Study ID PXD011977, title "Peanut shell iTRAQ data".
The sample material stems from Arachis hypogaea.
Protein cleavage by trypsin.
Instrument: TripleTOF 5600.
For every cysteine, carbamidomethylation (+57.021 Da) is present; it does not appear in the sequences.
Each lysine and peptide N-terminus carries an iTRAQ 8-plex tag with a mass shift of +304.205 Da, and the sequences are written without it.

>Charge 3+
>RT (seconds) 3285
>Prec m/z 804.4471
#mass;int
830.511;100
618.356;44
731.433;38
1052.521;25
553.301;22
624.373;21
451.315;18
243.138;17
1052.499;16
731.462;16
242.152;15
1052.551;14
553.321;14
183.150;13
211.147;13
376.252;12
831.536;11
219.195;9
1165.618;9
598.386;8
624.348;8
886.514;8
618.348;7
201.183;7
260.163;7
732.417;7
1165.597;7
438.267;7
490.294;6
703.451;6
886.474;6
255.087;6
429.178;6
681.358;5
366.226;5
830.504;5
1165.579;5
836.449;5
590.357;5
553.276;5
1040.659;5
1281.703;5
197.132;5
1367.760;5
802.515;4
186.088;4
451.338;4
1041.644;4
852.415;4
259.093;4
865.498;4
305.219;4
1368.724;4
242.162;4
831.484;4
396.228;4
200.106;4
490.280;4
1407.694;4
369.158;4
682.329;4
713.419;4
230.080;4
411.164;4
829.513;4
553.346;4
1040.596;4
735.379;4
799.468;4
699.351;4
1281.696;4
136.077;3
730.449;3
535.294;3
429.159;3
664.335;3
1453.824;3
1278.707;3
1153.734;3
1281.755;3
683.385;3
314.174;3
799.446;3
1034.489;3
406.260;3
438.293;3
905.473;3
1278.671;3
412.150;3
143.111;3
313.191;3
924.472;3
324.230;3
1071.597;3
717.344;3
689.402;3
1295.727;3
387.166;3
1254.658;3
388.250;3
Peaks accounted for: 242.152 is y2-H2O, 243.138 is y2-NH3, 260.163 is y2, 314.174 is y3-NH3, 376.252 is b1, 490.294 is b2, 590.357 is a3, 618.348 is b3, 699.351 is y7-H2O, 713.419 is b4-H2O, 717.344 is y7, 731.433 is b4, 802.515 is a5, 830.504 is b5, 1040.659 is b7, 1153.734 is b8, 1453.824 is b11
Ranking:
1) ANQLVPLLNDAGAIANNSAQL - almost certain
Modifications: only the fixed ones | Precursor error: +3.0 ppm | Cleavages seen: 10 of 20 | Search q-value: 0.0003